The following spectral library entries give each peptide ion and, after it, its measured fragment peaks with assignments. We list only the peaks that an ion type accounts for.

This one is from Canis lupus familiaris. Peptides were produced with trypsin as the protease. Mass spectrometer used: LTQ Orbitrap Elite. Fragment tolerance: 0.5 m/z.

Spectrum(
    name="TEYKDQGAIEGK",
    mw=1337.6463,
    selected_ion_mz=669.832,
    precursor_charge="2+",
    data=[(315.14, 12, "y3-H2O"), (446.34, 12, "y4"), (473.28, 14, "y9^2"), (545.82, 15, "y10-H2O^2"), (554.88, 100, "y10^2"), (574.35, 20, "y6"), (619.52, 12, "y11^2"), (637.25, 30, "b5"), (685.45, 13, "y7-NH3"), (702.43, 24, "y7"), (799.48, 17, "y8-H2O"), (817.41, 58, "y8"), (818.36, 32, "y8 M+1"), (822.49, 15, "b7"), (945.59, 44, "y9"), (946.49, 25, "y9 M+1"), (1108.65, 39, "y10"), (1135.56, 21, "b10")]
)
ID confidence: 0.99